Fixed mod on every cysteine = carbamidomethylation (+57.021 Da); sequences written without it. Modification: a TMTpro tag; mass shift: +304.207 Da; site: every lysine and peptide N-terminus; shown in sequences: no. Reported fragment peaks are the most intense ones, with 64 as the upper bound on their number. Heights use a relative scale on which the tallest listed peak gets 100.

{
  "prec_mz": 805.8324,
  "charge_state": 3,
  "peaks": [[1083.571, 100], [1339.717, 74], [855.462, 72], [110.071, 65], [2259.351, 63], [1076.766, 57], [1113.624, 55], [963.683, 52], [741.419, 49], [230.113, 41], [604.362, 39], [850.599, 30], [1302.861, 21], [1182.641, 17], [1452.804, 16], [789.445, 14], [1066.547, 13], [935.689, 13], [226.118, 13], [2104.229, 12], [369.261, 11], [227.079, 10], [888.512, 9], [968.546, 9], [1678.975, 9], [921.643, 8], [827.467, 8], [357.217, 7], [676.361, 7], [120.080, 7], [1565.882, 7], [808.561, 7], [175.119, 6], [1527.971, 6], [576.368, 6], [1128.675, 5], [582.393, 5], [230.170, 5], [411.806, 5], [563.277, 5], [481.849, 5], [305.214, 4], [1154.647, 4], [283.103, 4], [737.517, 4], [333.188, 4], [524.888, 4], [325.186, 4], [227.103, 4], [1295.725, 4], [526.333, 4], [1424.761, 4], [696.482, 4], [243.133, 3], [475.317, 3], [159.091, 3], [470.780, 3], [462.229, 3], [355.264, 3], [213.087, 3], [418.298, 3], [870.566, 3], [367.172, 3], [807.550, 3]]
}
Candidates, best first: {"KIILPEPQVLLTEASR": 0.99}
Elemental formula: C98[13C]14H193N23[15N]4O30; Theoretical neutral mass: 2414.4758 Da; Share of listed intensity explained: 40%; Measured neutral mass: 2414.475 Da
What each peak is: {"175.119": "y(1)+", "333.188": "y(3)+", "462.229": "y(4)+", "563.277": "y(5)+", "676.361": "y(6)+", "789.445": "y(7)+", "888.512": "y(8)+", "1113.624": "y(10)+", "1339.717": "y(12)+", "1452.804": "y(13)+", "1565.882": "y(14)+", "1678.975": "y(15)+", "737.517": "b(1)+", "369.261": "b(1)++", "850.599": "b(2)+", "963.683": "b(3)+", "1076.766": "b(4)+", "1302.861": "b(6)+", "1527.971": "b(8)+", "870.566": "b(10)++", "935.689": "a(3)+", "325.186": "internal-PQV", "305.214": "tag ion"}

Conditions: Proteins were digested with trypsin. Recorded on Orbitrap Exploris 480. The software merged each recognised isotope cluster into one peak at charge 1.